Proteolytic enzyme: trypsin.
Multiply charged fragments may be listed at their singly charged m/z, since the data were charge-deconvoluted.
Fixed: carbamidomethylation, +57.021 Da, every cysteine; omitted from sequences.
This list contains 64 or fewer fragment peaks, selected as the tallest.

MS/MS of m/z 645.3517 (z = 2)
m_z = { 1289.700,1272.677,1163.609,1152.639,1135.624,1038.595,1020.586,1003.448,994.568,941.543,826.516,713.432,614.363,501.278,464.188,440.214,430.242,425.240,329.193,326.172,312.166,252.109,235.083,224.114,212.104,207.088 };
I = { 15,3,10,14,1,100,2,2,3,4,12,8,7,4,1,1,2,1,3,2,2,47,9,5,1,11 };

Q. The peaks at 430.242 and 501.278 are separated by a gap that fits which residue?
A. Gap 71.036: alanine (A), residue mass 71.037.

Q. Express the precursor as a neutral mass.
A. Taking the proton mass 1.00728 off the m/z and then multiplying by 2 gives 1288.689 Da.

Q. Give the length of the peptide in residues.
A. 12 residues long.

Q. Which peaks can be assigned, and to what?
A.
y3+	329.19
y4+	430.24
y5+	501.28
y6+	614.36
y7+	713.43
y8+	826.52
y9+	941.54
y10+	1038.60
y11+	1152.64
b2+	252.11
b4+	464.19
y3-NH3+	312.17
y10-H2O+	1020.59
b2-NH3+	235.08
a2+	224.11
parent+	1289.70
internal-NP	212.10
internal-PDI	326.17
internal-PDIV	425.24
internal-NPDI	440.21

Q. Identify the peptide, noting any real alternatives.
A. HNPDIVIATPGR (firm)

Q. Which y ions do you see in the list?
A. y3, y4, y5, y6, y7, y8, y9, y10 and y11.

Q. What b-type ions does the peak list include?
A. b2 and b4.